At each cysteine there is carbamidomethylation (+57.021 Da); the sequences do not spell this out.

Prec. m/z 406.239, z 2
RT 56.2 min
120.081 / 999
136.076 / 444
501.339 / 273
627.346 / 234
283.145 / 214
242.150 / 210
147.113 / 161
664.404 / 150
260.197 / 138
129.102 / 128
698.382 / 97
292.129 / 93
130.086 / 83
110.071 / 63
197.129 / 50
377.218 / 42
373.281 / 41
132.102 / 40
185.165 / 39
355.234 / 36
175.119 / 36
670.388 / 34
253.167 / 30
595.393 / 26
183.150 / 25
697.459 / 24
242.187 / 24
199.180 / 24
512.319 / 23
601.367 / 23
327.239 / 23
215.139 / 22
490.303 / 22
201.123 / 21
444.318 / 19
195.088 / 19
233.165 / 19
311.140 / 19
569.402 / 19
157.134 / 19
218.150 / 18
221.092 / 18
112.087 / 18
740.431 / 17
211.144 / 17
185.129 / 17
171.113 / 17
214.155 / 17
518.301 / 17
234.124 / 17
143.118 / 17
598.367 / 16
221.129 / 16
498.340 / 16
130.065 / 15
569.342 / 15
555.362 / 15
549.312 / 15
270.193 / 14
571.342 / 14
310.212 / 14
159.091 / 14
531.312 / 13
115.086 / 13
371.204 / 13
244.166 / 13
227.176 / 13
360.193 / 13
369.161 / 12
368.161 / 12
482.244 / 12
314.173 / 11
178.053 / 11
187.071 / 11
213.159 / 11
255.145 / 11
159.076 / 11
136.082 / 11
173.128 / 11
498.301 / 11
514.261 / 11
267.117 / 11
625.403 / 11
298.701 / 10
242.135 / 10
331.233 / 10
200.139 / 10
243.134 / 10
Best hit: FYGALLK
Match confidence: 99%
Modifications: none; Calculated mass: 810.4640 Da; Intensity explained: 67%; Bond coverage: 6 of 6; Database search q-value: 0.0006; Neutral mass: 810.463 Da
Assigned peaks: y1 (147.113) | y2 (260.197) | y3 (373.281) | y4 (444.318) | y5 (501.339) | y6 (664.404) | b2 (311.140) | b3 (368.161) | y1-H2O (129.102) | y1-NH3 (130.086) | y2-H2O (242.187) | a2 (283.145) | int(AL-CO) (157.134) | int(AL) (185.129) | int(LL-CO) (199.180) | int(YG) (221.092) | int(LL) (227.176) | int(GAL) (242.150) | int(YGA) (292.129) | int(GALL) (355.234) | immonium F (120.081) | immonium Y (136.076)

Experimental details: Proteins were cut into peptides with trypsin. Data were collected with HCD fragmentation on Orbitrap Exploris 480.